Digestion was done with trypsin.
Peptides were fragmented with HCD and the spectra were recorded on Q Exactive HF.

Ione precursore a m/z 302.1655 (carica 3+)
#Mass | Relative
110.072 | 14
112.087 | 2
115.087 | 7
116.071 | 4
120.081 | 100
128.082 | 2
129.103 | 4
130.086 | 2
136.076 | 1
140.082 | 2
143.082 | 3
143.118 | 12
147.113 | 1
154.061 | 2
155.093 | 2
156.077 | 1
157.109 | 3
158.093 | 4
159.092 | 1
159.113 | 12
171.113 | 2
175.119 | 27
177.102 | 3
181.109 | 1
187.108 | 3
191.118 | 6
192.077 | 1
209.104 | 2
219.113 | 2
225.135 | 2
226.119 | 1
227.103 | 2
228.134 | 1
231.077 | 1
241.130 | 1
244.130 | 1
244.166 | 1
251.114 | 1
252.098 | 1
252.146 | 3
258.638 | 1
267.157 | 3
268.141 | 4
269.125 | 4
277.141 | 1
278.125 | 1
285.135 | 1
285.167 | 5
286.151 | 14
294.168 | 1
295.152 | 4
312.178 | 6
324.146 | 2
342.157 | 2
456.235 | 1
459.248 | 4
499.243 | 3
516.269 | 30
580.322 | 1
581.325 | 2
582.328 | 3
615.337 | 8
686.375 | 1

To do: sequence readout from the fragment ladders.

Precursor m/z = 302.1655, charge = 3+, neutral mass = 903.475 Da.

The y ladder begins at 19.018 (water plus a proton) and is read from the C-terminus:
y1 175.119: +156.101 = R
y2 312.178: +137.059 = H
y3 459.248: +147.070 = F
y4 516.269: +57.021 = G
y5 615.337: +99.068 = V
y6 686.375: +71.038 = A
Spacing between the final y ion and MH+: 218.11 = a gap that could be A + F

So far the sequence reads [218.11 Da]AVGFHR, with masses in place of the unread parts.

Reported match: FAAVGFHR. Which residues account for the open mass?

- FA: calculated 218.106, observed 218.11
Total: 903.472 Da calculated, 903.475 Da from the precursor.

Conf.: firm, 99%
Marked peaks:
imm. H 110.07
imm. R-NH3 112.09
AA-CO internal 115.09
imm. F 120.08
AA internal 143.08
AV-CO internal 143.12
y1-H2O 157.11
y1-NH3 158.09
AV internal 171.11
y1 175.12
a2 191.12
b2 219.11
AVG internal 228.13
y4++ 258.64
FH internal 285.14
y2-H2O 294.17
y2-NH3 295.15
y2 312.18
GFH internal 342.16
y3 459.25
y4-NH3 499.24
y4 516.27
y5 615.34
y6 686.38